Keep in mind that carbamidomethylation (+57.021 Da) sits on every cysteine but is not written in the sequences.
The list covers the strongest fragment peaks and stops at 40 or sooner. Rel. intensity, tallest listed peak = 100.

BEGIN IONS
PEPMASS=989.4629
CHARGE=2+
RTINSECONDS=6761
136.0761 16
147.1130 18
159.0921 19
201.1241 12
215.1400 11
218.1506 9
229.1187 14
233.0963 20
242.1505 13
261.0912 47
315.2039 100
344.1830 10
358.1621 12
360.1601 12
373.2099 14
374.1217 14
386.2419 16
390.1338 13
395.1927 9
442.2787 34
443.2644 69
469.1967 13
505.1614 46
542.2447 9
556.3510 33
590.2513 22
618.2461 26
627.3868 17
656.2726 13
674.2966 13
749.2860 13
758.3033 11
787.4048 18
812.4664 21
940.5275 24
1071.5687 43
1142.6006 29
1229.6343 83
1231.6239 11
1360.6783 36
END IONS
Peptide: MEEDLMSAMQNAAIGAPAK
Certainty: near certain
Alternative assignments: -
Modified residues: none | Matched intensity: 79% | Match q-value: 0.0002 | Protein match: G domain-containing protein (NEMVEDRAFT_v1g218210, A7SVQ4) | Protein positions: 362-380 | Taxon: Nematostella vectensis | Order not shown by the fragments: M1-E2, N11-A12
Fragment annotation:
mz,ion
147.1130,y1
218.1506,y2
315.2039,y3
386.2419,y4
443.2644,y5
556.3510,y6
627.3868,y7
812.4664,y9
940.5275,y10
1071.5687,y11
1142.6006,y12
1229.6343,y13
1360.6783,y14
261.0912,b2
390.1338,b3
505.1614,b4
618.2461,b5
749.2860,b6
201.1241,y2-NH3
233.0963,a2
590.2513,a5
229.1187,int. DL
242.1505,int. AIG
358.1621,int. EDL
360.1601,int. DLM
374.1217,int. EED

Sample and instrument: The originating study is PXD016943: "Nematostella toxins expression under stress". The origin of the sample is Nematostella vectensis. The sample: material: whole polyps (3 females pooled); strain: North Carolina population; treatment: control (20 °C, normal conditions). enzyme=trypsin. The mass spectrometer used was Q Exactive, with HCD as the fragmentation method.